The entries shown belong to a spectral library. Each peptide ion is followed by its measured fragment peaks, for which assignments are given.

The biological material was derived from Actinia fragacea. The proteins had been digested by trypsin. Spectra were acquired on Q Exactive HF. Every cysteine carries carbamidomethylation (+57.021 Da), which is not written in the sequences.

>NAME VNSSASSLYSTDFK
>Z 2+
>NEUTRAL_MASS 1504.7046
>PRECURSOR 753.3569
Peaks
102.055 = 6%;
129.066 = 6%;
129.102 = 16% <y1-H2O>;
136.075 = 37% <imm(Y)>;
147.113 = 11% <y1>;
159.091 = 33%;
169.096 = 6%;
175.119 = 6%;
197.092 = 9% <b2-NH3>;
200.143 = 5%;
201.123 = 14%;
202.082 = 7%;
214.118 = 25% <b2>;
223.107 = 10%;
229.118 = 28%;
238.118 = 27%;
240.097 = 8%;
243.134 = 6%;
251.102 = 11%;
255.148 = 15%;
260.139 = 9%;
272.175 = 100%;
283.143 = 16% <b3-H2O>;
288.134 = 5%;
294.181 = 14% <y2>;
300.170 = 64%;
301.150 = 8% <b3>;
316.129 = 9%;
325.150 = 6%;
344.123 = 6%;
350.149 = 9%;
362.133 = 29%;
380.145 = 10%;
384.191 = 5%;
412.185 = 11%;
419.153 = 7%;
429.212 = 37%;
436.181 = 7%;
454.192 = 12%;
481.206 = 6%;
498.233 = 27%;
510.256 = 6% <y4>;
516.244 = 19%;
532.252 = 7%;
548.213 = 6%;
566.224 = 5%;
597.286 = 14% <y5>;
633.299 = 8%;
651.314 = 13%;
661.294 = 7%;
718.322 = 6%;
760.350 = 17% <y6>;
819.434 = 18%;
873.432 = 9% <y7>;
922.361 = 5%;
955.459 = 7%;
956.460 = 10%;
960.465 = 14% <y8>;
1015.449 = 6%;
1047.496 = 30% <y9>;
1118.533 = 17% <y10>;
1194.523 = 6% <b12-H2O>;
1205.573 = 12% <y11>;
1292.594 = 18% <y12>
//
Estimated confidence: 0.99

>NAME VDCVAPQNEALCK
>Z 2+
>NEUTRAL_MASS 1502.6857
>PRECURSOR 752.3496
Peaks
101.071 = 11% <imm(Q)>;
102.161 = 6%;
104.053 = 11%;
107.044 = 6%;
107.208 = 6%;
129.102 = 17% <y1-H2O>;
133.043 = 22% <imm(C(cam))>;
136.076 = 9%;
144.585 = 7%;
147.112 = 7% <y1>;
169.096 = 9%;
175.118 = 19%;
201.123 = 9%;
210.361 = 23%;
210.374 = 22%;
215.101 = 7% <b2>;
232.111 = 19%;
233.095 = 8%;
260.105 = 10%;
263.138 = 10%;
276.064 = 14%;
284.123 = 29%;
300.192 = 7%;
307.143 = 7% <y2>;
331.143 = 9% <int. CVA>;
375.131 = 48% <b3>;
379.076 = 7%;
383.191 = 19%;
409.217 = 38%;
446.168 = 19% <int. DCVA>;
446.202 = 10% <a4>;
457.993 = 7%;
469.201 = 8% <int. PQNE>;
474.201 = 10% <b4>;
475.945 = 7%;
491.265 = 10% <y4>;
524.245 = 46%;
540.238 = 11% <int. PQNEA>;
581.757 = 7%;
644.965 = 7%;
656.668 = 7%;
693.712 = 7%;
706.237 = 7%;
734.343 = 15% <y6>;
735.333 = 10%;
779.410 = 7%;
841.404 = 8%;
844.385 = 8% <y7-H2O>;
845.376 = 11% <y7-NH3>;
959.458 = 100% <y8>;
1029.472 = 10%;
1030.493 = 54% <y9>;
1049.431 = 7%;
1116.497 = 14%;
1129.569 = 11% <y10>
//
Estimated confidence: 0.99

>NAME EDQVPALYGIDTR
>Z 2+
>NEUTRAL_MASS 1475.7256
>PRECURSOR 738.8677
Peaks
101.071 = 17% <imm(Q)>;
110.071 = 3%;
120.081 = 6%;
129.066 = 5%;
129.102 = 6%;
130.065 = 3%;
133.043 = 8%;
133.060 = 7%;
136.075 = 11% <imm(Y)>;
141.102 = 13%;
143.118 = 4%;
147.113 = 6%;
155.081 = 7%;
159.092 = 7%;
169.097 = 3%;
173.055 = 3%;
173.092 = 5%;
175.119 = 5% <y1>;
187.086 = 3%;
197.127 = 3%;
210.531 = 7%;
210.543 = 4%;
226.118 = 22%;
227.066 = 5% <b2-H2O>;
228.133 = 3%;
244.092 = 6%;
244.129 = 8%;
272.174 = 7%;
276.166 = 19% <y2>;
282.181 = 4% <int. PAL>;
303.788 = 3%;
315.202 = 9%;
331.142 = 3%;
343.196 = 6%;
355.124 = 26% <b3-H2O>;
373.135 = 28% <b3>;
386.147 = 3%;
402.213 = 3%;
404.159 = 3%;
444.207 = 4% <a4>;
454.193 = 3% <b4-H2O>;
472.200 = 4% <b4>;
561.297 = 4% <y5>;
724.359 = 5% <y6>;
730.370 = 3%;
776.426 = 6%;
777.434 = 12%;
837.437 = 3% <y7>;
847.486 = 5%;
897.346 = 5%;
972.550 = 16%;
973.552 = 31%;
1004.444 = 3%;
1005.535 = 100% <y9>;
1044.415 = 3%;
1045.413 = 4%;
1104.594 = 3% <y10>;
1132.571 = 4%;
1133.583 = 14%;
1143.611 = 3%;
1175.489 = 6%;
1176.499 = 18%;
1186.532 = 3%;
1233.655 = 3%
//
Estimated confidence: 0.99

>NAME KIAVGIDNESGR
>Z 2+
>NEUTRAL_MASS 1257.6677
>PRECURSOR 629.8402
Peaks
101.071 = 8%;
101.107 = 9% <a1>;
102.091 = 4%;
110.071 = 13%;
129.102 = 100%;
136.075 = 12%;
143.117 = 4%;
147.112 = 5%;
155.117 = 8%;
156.076 = 35%;
175.119 = 17% <y1>;
183.149 = 5%;
185.128 = 4% <int. IA>;
187.144 = 4%;
197.164 = 13%;
211.132 = 4%;
214.191 = 7% <a2>;
217.081 = 6% <int. ES>;
223.107 = 3%;
224.175 = 9% <b2-H2O>;
225.159 = 5% <b2-NH3>;
227.113 = 10%;
242.149 = 4%;
242.186 = 8% <b2>;
244.092 = 12% <int. NE>;
255.144 = 5%;
272.171 = 17%;
276.154 = 4%;
295.212 = 4% <b3-H2O>;
296.105 = 3%;
306.158 = 5%;
313.223 = 10% <b3>;
319.172 = 7% <y3>;
343.160 = 3% <int. IDN>;
384.296 = 11% <a4>;
389.238 = 5%;
401.213 = 12%;
403.109 = 9%;
412.289 = 4% <b4>;
423.215 = 3%;
562.256 = 19% <y5>;
591.932 = 3%;
604.304 = 5%;
612.314 = 5%;
621.335 = 6%;
621.826 = 4%;
665.278 = 7%;
677.283 = 14% <y6>;
708.365 = 9%;
729.325 = 11%;
751.372 = 10%;
778.859 = 4%;
790.367 = 8% <y7>;
836.373 = 8%;
845.421 = 5%;
847.388 = 58% <y8>;
879.425 = 7%;
886.896 = 4%;
916.458 = 8%;
930.461 = 3%;
946.455 = 31% <y9>;
1015.524 = 4%;
1017.492 = 94% <y10>;
1130.578 = 24% <y11>
//
Estimated confidence: 0.99